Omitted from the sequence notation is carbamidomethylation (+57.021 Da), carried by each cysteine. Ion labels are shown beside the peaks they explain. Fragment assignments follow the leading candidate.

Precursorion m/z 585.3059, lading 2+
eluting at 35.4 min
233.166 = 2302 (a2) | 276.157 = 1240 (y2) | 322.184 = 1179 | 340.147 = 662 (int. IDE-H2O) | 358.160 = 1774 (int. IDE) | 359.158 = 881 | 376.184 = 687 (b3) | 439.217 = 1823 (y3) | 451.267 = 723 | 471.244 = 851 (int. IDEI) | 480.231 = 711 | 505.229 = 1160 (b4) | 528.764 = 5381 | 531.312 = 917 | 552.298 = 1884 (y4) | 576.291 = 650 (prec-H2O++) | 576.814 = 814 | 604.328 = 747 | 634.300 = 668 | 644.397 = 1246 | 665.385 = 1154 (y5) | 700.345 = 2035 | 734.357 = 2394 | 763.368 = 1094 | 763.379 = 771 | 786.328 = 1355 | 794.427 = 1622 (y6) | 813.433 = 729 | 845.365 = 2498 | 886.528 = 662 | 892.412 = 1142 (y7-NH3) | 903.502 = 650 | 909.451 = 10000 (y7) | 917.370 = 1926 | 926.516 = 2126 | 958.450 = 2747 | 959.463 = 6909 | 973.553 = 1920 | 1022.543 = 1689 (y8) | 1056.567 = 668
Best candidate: FIDEILYEK (very strong, 99%)
Monoisotopic mass: 1168.6016 Da
Mass error: -3.7 ppm
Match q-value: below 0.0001
Stretches of unproven order: E8-K9

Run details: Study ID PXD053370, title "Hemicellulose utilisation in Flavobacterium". The sample under study is from Flavobacterium sp. F52. Sample details: material: whole cells; medium: minimal A medium with glucose. The protease used was trypsin. Tandem mass spectra were obtained on Orbitrap Fusion.